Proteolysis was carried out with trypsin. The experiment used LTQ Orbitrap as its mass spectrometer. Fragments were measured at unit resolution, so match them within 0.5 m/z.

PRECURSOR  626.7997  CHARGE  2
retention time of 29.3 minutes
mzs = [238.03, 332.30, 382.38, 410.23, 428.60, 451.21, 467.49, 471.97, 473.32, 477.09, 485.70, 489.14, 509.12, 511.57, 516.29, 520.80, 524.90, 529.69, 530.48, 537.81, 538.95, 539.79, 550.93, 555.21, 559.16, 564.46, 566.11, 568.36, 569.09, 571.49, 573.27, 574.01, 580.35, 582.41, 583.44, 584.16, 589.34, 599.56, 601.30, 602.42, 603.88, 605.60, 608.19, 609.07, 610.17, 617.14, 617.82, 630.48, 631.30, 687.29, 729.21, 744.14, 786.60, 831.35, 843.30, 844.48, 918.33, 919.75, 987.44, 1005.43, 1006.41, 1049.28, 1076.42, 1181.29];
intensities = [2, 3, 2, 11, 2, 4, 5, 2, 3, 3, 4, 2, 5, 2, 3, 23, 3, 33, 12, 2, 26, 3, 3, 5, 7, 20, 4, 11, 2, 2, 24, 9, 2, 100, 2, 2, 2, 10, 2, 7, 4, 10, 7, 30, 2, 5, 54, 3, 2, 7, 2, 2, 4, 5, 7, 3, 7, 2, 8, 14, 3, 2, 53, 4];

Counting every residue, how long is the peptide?
A total of 14 residues.

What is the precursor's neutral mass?
Taking the proton mass 1.00728 off the m/z and then multiplying by 2 gives 1251.585 Da.

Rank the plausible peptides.
RGPVGYGGSSSASA
Posterior probability: 0.99
Alternative assignments: none

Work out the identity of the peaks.
509.12: y6
566.11: y7 +G
843.30: y10 +GYG
410.23: b4
687.29: b7 +GYG
831.35: b9 +GS
918.33: b10 +S
1005.43: b11 +S
1076.42: b12 +A
538.95: b12++
582.41: b13++ +S
987.44: b11-H2O
529.69: b12-H2O++
573.27: b13-H2O++
617.82: parent-H2O++
844.48: y10 13C
1006.41: b11 13C

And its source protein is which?
Major ampullate spidroin 3B variant 1 (MaSp3B1, A0A8X6QY90), residues 1057 to 1070.

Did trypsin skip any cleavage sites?
1, on the C-terminal side of R1.